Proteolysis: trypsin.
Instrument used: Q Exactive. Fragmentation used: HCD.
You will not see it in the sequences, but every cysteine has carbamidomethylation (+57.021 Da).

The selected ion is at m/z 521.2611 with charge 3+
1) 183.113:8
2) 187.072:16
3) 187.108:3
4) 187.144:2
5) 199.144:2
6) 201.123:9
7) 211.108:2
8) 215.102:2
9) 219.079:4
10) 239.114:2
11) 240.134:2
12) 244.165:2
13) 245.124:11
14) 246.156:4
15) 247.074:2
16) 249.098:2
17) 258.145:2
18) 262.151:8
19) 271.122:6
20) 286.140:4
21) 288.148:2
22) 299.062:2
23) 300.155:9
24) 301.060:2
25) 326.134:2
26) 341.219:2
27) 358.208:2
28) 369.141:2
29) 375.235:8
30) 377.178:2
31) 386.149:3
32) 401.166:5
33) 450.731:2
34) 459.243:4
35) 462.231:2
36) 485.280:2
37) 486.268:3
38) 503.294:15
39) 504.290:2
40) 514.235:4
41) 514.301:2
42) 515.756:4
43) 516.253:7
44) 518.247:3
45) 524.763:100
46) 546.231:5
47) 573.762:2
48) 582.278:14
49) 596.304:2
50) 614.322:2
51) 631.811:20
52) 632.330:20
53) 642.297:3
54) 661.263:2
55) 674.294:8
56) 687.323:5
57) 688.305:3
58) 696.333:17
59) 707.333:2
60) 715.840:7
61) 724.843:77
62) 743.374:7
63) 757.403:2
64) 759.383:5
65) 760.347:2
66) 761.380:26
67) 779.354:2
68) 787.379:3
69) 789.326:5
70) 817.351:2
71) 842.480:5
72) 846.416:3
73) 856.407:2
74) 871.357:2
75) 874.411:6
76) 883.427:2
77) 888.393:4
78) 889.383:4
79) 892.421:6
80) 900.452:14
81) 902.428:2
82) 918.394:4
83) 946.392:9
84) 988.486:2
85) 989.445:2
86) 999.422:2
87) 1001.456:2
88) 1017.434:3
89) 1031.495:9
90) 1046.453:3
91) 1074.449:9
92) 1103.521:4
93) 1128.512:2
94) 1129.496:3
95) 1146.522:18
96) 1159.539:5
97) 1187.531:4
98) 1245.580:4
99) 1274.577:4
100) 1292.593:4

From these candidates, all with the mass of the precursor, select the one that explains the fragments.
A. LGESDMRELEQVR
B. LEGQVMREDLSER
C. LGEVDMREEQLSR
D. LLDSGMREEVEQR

LGEVDMREEQLSR, option C. Totals of matched b and y ions: 7 for A, 4 for B, 13 for C and 4 for D.

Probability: 99%
Marked peaks:
ion	m/z
y8^2	524.763
y12^2	724.843
y6	761.380
y5	632.330
y10^2	631.811
y9-NH3	1146.522
y11^2	696.333
internal GE	187.072
y4	503.294
y9^2	582.278
y7-NH3	900.452
y2-NH3	245.124
y8-NH3	1031.495
internal LS	201.123
b3	300.155
y2	262.151
internal LS-H2O	183.113
y3	375.235
y6-H2O	743.374
y8-NH3^2	516.253
y12-H2O^2	715.840
a10	1159.539
internal MREE	546.231
internal GEVD	401.166
y11-H2O^2	687.323
y8-H2O^2	515.756
y7^2	459.243
b10	1187.531
internal GEV	286.140
y10-NH3	1245.580
internal DM-CO	219.079
b11-NH3^2	642.297
y4-NH3	486.268
internal VD-CO	187.108
y9-NH3^2	573.762
internal VD	215.102
y3-NH3	358.208
y5-H2O	614.322
y4-H2O	485.280
internal DM	247.074
internal MR	288.148
y7-NH3^2	450.731